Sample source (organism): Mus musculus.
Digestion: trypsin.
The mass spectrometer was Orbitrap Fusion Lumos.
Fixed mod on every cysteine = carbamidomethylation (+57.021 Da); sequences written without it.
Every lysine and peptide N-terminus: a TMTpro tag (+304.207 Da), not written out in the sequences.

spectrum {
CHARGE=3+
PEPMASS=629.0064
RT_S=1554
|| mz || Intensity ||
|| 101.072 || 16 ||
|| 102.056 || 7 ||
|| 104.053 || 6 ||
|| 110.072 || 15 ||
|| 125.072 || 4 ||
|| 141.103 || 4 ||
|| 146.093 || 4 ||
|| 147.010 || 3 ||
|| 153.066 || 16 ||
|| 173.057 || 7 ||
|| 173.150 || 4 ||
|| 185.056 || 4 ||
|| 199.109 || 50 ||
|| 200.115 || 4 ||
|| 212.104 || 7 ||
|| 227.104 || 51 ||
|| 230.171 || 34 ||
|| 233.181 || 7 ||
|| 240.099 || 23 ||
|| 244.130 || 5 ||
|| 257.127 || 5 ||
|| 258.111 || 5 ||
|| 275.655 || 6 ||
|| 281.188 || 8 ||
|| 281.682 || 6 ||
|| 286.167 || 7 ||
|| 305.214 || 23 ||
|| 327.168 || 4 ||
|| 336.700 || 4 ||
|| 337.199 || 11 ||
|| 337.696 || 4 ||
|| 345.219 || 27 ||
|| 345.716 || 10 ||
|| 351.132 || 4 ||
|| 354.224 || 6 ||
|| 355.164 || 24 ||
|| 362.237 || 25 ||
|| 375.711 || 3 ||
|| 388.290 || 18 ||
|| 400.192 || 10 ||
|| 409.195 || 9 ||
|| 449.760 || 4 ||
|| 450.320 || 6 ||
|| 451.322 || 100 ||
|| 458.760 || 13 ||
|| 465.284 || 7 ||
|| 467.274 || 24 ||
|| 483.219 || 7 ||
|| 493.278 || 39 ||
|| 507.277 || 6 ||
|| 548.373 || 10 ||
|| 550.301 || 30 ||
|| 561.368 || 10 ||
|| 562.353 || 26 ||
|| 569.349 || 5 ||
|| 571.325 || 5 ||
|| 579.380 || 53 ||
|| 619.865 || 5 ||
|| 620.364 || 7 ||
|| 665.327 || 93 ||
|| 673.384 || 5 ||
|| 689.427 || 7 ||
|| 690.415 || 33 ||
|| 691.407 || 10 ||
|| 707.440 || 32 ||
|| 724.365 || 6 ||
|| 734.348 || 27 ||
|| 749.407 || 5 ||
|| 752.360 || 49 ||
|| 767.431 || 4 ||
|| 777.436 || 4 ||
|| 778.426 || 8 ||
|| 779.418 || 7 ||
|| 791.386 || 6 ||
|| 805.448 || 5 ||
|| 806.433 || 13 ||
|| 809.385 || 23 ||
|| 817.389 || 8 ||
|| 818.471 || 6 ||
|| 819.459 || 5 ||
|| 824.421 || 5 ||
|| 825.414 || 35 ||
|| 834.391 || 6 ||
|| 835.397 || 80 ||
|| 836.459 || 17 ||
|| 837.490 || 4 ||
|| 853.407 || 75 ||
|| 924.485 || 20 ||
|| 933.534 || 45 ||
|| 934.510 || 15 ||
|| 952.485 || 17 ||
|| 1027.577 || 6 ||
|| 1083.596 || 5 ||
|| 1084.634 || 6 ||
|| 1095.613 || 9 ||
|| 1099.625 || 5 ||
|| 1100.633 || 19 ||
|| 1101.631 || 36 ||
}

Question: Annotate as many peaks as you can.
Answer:
mz,ion
101.072,imm(Q)
102.056,imm(E)
104.053,imm(M)
173.057,int. GD
199.109,int. PE-CO
227.104,int. PE
240.099,int. EQ-H2O
257.127,int. QQ
258.111,int. EQ
281.682,y2-NH3^2+
305.214,intact tag
354.224,y3^2+
355.164,int. PEQ
362.237,b1
451.322,y1
458.760,y5-NH3^2+
465.284,a2
467.274,y5^2+
483.219,int. PEQQ
493.278,b2
550.301,b3
561.368,y2-H2O
562.353,y2-NH3
579.380,y2
665.327,b4
689.427,y3-H2O
690.415,y3-NH3
707.440,y3
724.365,a5
734.348,b5-H2O
752.360,b5
818.471,y4-H2O
819.459,y4-NH3
825.414,a6
835.397,b6-H2O
853.407,b6
924.485,a7
933.534,y5
952.485,b7

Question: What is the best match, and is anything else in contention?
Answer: GMGDSTVPEQQK (0.99)

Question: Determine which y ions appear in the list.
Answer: y1, y2, y3 and y5.